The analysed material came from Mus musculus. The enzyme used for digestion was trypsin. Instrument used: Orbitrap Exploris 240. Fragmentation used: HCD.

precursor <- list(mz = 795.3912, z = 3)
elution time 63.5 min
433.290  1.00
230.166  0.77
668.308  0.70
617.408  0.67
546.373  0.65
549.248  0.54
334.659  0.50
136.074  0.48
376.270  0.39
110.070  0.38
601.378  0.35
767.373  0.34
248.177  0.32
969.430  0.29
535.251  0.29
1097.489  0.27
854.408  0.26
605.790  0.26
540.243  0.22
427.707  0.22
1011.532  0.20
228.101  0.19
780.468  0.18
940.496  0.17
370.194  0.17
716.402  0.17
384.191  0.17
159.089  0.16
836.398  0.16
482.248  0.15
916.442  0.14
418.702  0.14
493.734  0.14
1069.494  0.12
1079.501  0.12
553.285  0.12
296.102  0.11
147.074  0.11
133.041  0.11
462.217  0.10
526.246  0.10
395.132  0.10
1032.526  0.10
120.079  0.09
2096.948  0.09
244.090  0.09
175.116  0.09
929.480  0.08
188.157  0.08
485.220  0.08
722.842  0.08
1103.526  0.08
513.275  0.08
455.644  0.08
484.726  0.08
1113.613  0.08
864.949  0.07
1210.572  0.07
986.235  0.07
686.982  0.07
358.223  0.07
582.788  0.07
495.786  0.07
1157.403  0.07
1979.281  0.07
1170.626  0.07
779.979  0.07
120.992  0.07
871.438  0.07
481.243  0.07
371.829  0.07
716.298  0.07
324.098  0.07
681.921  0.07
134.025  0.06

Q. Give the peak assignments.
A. [(376.270, "y1+ +K[TMT6plex]"), (433.290, "y2+ +G"), (546.373, "y3+ +I"), (617.408, "y4+ +A"), (780.468, "y5+ +Y"), (940.496, "y6+ +C[Carbamidomethyl]"), (1011.532, "y7+ +A"), (916.442, "y14++"), (482.248, "b2+ +[TMT6plex]-DH"), (553.285, "b3+ +A"), (668.308, "b4+ +D"), (334.659, "b4++"), (767.373, "b5+ +V"), (384.191, "b5++"), (854.408, "b6+ +S"), (427.707, "b6++"), (969.430, "b7+ +N[Deamidated]"), (485.220, "b7++"), (1097.489, "b8+ +Q"), (549.248, "b8++"), (1210.572, "b9+ +L"), (605.790, "b9++"), (722.842, "b11++ +YA"), (836.398, "b6-H2O+"), (418.702, "b6-H2O++"), (540.243, "b8-H2O++"), (1069.494, "a8+"), (244.090, "int N[Deamidated]Q"), (296.102, "int C[Carbamidomethyl]Y-CO"), (324.098, "int C[Carbamidomethyl]Y"), (395.132, "int YAC[Carbamidomethyl]"), (110.070, "imm. H"), (133.041, "imm. C(cam)"), (136.074, "imm. Y"), (230.166, "whole tag")]

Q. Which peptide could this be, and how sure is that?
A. [TMT6plex]-DHADVSN[Deamidated]QLYAC[Carbamidomethyl]YAIGK[TMT6plex]
How sure: 0.98

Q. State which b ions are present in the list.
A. b2, b3, b4, b5, b6, b7, b8, b9 and b11.

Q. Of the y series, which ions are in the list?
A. y1, y2, y3, y4, y5, y6, y7 and y14.